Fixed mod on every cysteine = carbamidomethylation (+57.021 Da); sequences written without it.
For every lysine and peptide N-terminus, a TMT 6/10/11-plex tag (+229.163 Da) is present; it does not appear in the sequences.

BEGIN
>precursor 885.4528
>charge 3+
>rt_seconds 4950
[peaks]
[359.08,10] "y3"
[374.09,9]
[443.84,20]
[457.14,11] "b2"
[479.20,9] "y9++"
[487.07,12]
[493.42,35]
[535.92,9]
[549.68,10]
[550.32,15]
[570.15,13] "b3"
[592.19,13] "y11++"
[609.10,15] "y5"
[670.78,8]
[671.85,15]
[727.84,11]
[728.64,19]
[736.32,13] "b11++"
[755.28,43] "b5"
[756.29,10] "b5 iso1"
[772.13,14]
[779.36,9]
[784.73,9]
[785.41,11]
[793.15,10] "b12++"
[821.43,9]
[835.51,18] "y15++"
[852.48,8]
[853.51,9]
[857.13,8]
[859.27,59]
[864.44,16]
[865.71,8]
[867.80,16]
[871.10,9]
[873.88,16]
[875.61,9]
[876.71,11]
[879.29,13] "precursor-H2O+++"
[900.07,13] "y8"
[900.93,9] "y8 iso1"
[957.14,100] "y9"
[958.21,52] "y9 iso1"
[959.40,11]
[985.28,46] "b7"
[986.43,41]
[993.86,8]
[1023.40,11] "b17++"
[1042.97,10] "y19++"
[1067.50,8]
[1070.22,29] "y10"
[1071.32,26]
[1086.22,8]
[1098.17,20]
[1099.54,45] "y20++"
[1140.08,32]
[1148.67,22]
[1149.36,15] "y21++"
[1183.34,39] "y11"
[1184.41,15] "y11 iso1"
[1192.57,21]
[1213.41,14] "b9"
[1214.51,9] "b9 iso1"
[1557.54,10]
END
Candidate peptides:
#1 QVLGQMVIDEELLGD(-18.01)GHSYSPR, 55%
#2 QVLGQMVIDEELLGDGHS(-18.01)YSPR, 20%
The site of the modification is ambiguous.
Neutral mass: 2653.337 Da

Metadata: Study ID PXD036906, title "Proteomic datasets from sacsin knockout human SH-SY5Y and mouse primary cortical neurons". Species sampled: Mus musculus. Proteolysis was carried out with trypsin. Peptide fragmentation: CID. Low-resolution MS/MS; allow 0.5 m/z on fragment masses.